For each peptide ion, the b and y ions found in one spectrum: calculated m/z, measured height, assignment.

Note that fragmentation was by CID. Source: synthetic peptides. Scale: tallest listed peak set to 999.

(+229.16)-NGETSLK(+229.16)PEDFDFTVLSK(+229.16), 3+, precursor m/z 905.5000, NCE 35
'765.41': 999 (b10^2);
'1185.67': 509 (y8);
'923.58': 450 (y6);
'594.85': 410 (b7^2);
'707.90': 250 (b9^2);
'576.39': 240 (y3);
'1526.79': 210 (y11);
'1070.05': 200 (b15^2);
'463.31': 190 (y2);
'1020.52': 190 (b14^2);
'970.00': 170 (b13^2);
'1126.60': 170 (b16^2);
'1093.11': 160 (y15^2);
'776.51': 150 (y5);
'675.46': 130 (y4);
'942.53': 130 (y12^2);
'530.28': 120 (b3);
'1188.70': 120 (b7);
'831.44': 100 (b6);
'838.95': 100 (b11^2);
'999.07': 100 (y13^2);
'1300.70': 90 (y9);
'376.28': 80 (y1);
'718.36': 80 (b5);
'1038.60': 80 (y7);
'631.32': 50 (b4);
'344.21': 40 (b1);
'1042.59': 40 (y14^2);
'1170.11': 40 (b17^2);
'401.23': 20 (b2);
'763.90': 20 (y11^2);
'1157.63': 20 (y16^2);
'1529.82': 20 (b10);
'643.38': 10 (b8^2);
'1791.92': 10 (b12)

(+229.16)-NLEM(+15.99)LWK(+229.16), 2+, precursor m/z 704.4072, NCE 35
'586.34': 999 (b3);
'562.36': 709 (y2);
'376.28': 619 (y1);
'344.21': 490 (b1);
'675.44': 420 (y3);
'457.30': 400 (b2);
'822.47': 360 (y4);
'846.46': 300 (b5);
'1032.54': 270 (b6);
'951.52': 240 (y5);
'733.38': 200 (b4);
'1064.60': 160 (y6)

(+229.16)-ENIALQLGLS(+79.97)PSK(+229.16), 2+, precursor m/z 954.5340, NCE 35
'560.36': 999 (y3);
'898.52': 619 (b6);
'1011.60': 509 (b7);
'1251.69': 500 (y9);
'897.46': 450 (y6);
'770.46': 310 (b5);
'376.28': 230 (y1);
'657.38': 200 (b4);
'586.34': 180 (b3);
'1181.71': 170 (b9);
'1068.63': 150 (b8);
'473.26': 130 (b2);
'1010.55': 120 (y7);
'840.44': 80 (y5);
'1322.73': 70 (y10);
'463.31': 60 (y2);
'359.21': 50 (b1);
'727.36': 50 (y4);
'1435.81': 40 (y11);
'1549.86': 40 (y12);
'661.87': 30 (y10^2);
'718.41': 30 (y11^2);
'775.43': 30 (y12^2);
'1532.79': 30 (b12);
'1348.71': 20 (b10);
'505.78': 10 (y7^2)

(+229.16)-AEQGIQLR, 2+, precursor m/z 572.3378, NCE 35
'856.47': 999 (b6);
'728.41': 879 (b5);
'430.25': 849 (b2);
'714.43': 799 (y6);
'615.33': 729 (b4);
'969.56': 559 (b7);
'843.47': 440 (y7);
'558.31': 290 (b3);
'301.21': 260 (b1);
'586.37': 240 (y5);
'175.12': 200 (y1);
'288.20': 90 (y2);
'416.26': 90 (y3);
'529.35': 70 (y4)

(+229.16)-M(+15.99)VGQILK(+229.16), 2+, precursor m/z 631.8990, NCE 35
'376.28': 999 (y1);
'886.59': 849 (y6);
'489.36': 829 (y2);
'787.52': 799 (y5);
'887.52': 709 (b6);
'377.21': 589 (b1);
'602.44': 430 (y3);
'774.44': 410 (b5);
'476.27': 400 (b2);
'661.35': 260 (b4);
'730.50': 240 (y4);
'533.30': 120 (b3)

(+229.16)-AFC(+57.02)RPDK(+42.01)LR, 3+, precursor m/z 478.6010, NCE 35
'488.75': 999 (b6^2);
'458.31': 689 (y3);
'670.39': 679 (y5);
'448.28': 529 (b2);
'630.34': 490 (b8^2);
'382.71': 480 (b4^2);
'573.34': 440 (y4);
'335.70': 170 (y5^2);
'608.31': 150 (b3);
'175.12': 100 (y1);
'301.21': 70 (b1);
'567.30': 60 (y8^2);
'288.20': 30 (y2);
'413.75': 30 (y6^2);
'431.23': 20 (b5^2);
'493.76': 20 (y7^2)

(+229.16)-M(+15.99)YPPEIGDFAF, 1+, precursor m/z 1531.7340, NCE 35
'992.47': 999 (y9);
'1148.55': 549 (b8);
'1366.66': 340 (b10);
'1155.54': 260 (y10);
'976.50': 230 (b6);
'1295.62': 180 (b9);
'863.42': 160 (b5);
'540.27': 80 (b2);
'895.42': 50 (y8);
'1033.52': 50 (b7);
'637.32': 20 (b3);
'798.37': 10 (y7)

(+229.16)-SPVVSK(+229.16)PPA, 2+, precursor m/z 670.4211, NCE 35
'528.84': 999 (b6^2);
'1023.64': 490 (y8);
'317.20': 340 (b1);
'1056.68': 250 (b6);
'284.16': 230 (y3);
'612.39': 200 (b4);
'728.45': 180 (y5);
'827.52': 160 (y6);
'513.32': 140 (b3);
'577.37': 120 (b7^2);
'641.42': 90 (y4);
'699.42': 80 (b5);
'625.90': 40 (b8^2);
'512.32': 30 (y8^2);
'926.59': 20 (y7)

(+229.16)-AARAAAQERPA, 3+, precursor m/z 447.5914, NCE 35
'499.78': 999 (b8^2);
'264.68': 465 (b3^2);
'577.83': 418 (b9^2);
'187.11': 349 (y2);
'343.21': 349 (y3);
'372.24': 349 (b2);
'371.23': 325 (b6^2);
'600.31': 325 (y5);
'435.26': 279 (b7^2);
'671.35': 279 (y6);
'472.25': 232 (y4);
'301.21': 163 (b1);
'336.18': 139 (y6^2);
'813.42': 139 (y8);
'300.19': 116 (b4^2);
'407.21': 116 (y8^2);
'742.38': 116 (y7);
'335.71': 93 (b5^2);
'520.78': 70 (y10^2);
'485.26': 46 (y9^2);
'236.63': 23 (y4^2);
'528.35': 23 (b3);
'626.36': 23 (b10^2)

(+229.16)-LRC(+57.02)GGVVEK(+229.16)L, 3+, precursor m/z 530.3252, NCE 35
'717.47': 999 (y4);
'716.41': 599 (b4);
'486.29': 340 (b7^2);
'489.36': 250 (y2);
'618.40': 250 (y3);
'550.81': 140 (b8^2);
'436.75': 100 (b6^2);
'343.25': 50 (b1);
'872.50': 50 (b6);
'387.22': 40 (b5^2);
'437.28': 40 (y6^2);
'659.39': 40 (b3);
'250.18': 30 (b2^2);
'359.24': 30 (y4^2);
'623.86': 30 (y9^2);
'873.56': 30 (y6);
'971.57': 30 (b7);
'330.20': 20 (b3^2);
'465.79': 20 (y7^2);
'729.44': 20 (b9^2);
'773.43': 20 (b5);
'816.54': 20 (y5);
'930.58': 20 (y7);
'1100.61': 20 (b8);
'499.36': 10 (b2);
'1090.61': 10 (y8)